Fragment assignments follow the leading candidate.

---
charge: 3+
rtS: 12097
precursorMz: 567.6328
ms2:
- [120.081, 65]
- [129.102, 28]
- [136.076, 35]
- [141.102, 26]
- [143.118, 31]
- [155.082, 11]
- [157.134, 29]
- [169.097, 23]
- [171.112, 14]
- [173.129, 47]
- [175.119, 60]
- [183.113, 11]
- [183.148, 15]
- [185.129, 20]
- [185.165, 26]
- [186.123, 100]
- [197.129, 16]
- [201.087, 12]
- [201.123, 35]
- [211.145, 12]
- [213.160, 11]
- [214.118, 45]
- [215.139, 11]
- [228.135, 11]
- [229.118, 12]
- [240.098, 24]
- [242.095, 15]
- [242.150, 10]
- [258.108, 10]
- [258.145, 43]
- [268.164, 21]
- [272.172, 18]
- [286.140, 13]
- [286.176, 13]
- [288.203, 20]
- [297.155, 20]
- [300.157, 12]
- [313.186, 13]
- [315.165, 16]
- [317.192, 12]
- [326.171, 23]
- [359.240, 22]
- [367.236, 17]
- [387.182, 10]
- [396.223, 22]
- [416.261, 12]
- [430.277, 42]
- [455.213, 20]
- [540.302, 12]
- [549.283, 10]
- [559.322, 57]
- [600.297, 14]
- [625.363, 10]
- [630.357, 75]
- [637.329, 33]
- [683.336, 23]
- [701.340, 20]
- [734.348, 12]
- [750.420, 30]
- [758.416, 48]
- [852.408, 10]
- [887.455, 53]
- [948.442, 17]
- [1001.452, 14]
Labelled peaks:
175.119	y1 +R
288.203	y2 +I
359.240	y3 +A
430.277	y4 +A
559.322	y5 +E
630.357	y6 +A
758.416	y7 +Q
887.455	y8 +E
214.118	b2 +[+57.0215]-GV
315.165	b3 +T
600.297	b6 +VAD
701.340	b7 +T
297.155	b3-H2O
396.223	b4-H2O
683.336	b7-H2O
186.123	a2
143.118	VA-CO internal
157.134	AI-CO internal
171.112	VA internal
173.129	VT-CO internal
183.113	VT-H2O internal
185.129	AI internal
197.129	TI-H2O internal
201.087	AE internal
201.123	VT internal
215.139	TI internal
240.098	EQ-H2O internal
258.108	EQ internal
286.140	VAD internal
Call: [+57.0215]-GVTVADTIEQAEAAIR
Assignment confidence: 70%
Alternative assignments: n/a

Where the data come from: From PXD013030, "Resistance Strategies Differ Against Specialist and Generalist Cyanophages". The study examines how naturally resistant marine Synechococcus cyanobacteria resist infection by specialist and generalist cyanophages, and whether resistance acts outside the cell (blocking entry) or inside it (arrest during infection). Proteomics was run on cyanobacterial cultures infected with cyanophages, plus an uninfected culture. Experimental condition: organism: Synechococcus; treatment: cyanophage infection. Digestion of the proteins employed trypsin. Spectra were acquired by HCD fragmentation; the instrument was Q Exactive.